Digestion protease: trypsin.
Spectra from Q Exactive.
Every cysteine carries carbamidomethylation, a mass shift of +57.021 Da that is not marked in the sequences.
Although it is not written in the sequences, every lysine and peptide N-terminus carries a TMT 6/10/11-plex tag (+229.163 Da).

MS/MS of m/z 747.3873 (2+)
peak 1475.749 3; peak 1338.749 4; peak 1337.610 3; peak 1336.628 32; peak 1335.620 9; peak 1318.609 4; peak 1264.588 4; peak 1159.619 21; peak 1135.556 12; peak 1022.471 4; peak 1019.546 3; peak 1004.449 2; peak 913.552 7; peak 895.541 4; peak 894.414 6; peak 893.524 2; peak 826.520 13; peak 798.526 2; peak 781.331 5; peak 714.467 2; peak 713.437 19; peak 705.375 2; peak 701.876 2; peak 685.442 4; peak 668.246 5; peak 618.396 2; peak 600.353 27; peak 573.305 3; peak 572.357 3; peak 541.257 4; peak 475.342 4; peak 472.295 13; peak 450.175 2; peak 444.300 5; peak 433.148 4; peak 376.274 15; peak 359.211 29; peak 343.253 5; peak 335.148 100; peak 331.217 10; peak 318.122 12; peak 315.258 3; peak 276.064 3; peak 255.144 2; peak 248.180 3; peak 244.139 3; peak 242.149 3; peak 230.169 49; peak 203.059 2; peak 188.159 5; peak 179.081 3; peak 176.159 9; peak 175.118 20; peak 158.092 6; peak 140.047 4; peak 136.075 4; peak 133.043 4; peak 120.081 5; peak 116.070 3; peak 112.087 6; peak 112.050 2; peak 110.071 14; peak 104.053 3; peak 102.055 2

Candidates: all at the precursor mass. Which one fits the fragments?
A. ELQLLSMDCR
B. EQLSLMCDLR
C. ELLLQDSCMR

Answer: A
The number of matched b and y ions is 15 for A, 5 for B and 7 for C.

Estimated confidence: 0.99
Annotated peaks: 175.118 is y1 | 335.148 is y2 | 450.175 is y3 | 668.246 is y5 | 781.331 is y6 | 894.414 is y7 | 1022.471 is y8 | 1135.556 is y9 | 359.211 is b1 | 472.295 is b2 | 600.353 is b3 | 713.437 is b4 | 826.520 is b5 | 913.552 is b6 | 1159.619 is b8 | 158.092 is y1-NH3 | 318.122 is y2-NH3 | 433.148 is y3-NH3 | 895.541 is b6-H2O | 331.217 is a1 | 444.300 is a2 | 572.357 is a3 | 685.442 is a4 | 798.526 is a5 | 242.149 is int. LQ | 276.064 is int. DC | 102.055 is immonium E | 104.053 is immonium M | 112.087 is immonium R-NH3 | 133.043 is immonium C(cam) | 230.169 is intact tag